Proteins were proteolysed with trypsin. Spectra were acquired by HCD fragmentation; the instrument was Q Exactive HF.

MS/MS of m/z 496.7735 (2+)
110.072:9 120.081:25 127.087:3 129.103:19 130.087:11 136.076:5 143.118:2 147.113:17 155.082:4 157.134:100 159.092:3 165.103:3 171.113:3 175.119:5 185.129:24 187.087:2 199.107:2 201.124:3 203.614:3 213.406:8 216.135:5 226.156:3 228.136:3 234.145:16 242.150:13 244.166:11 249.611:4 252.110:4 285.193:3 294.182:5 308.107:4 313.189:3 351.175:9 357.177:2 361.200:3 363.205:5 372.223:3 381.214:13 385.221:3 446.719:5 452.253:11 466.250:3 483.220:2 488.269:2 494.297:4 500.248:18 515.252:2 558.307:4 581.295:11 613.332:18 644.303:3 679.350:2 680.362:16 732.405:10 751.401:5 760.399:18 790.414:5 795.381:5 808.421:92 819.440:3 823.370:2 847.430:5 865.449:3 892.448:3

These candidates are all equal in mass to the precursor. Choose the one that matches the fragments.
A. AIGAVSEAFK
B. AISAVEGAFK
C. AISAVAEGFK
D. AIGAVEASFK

Option D. Matched b and y ions: 9 for A, 5 for B, 5 for C and 11 for D.

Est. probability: 99%
Ions assigned:
- 147.11: y(1)
- 294.18: y(2)
- 381.21: y(3)
- 452.25: y(4)
- 581.30: y(5)
- 680.36: y(6)
- 751.40: y(7)
- 808.42: y(8)
- 185.13: b(2)
- 242.15: b(3)
- 313.19: b(4)
- 129.10: y(1)-H2O
- 130.09: y(1)-NH3
- 363.21: y(3)-H2O
- 790.41: y(8)-H2O
- 157.13: a(2)
- 285.19: a(4)
- 143.12: int. IG-CO
- 171.11: int. IG
- 228.14: int. GAV
- 357.18: int. GAVE
- 120.08: imm(F)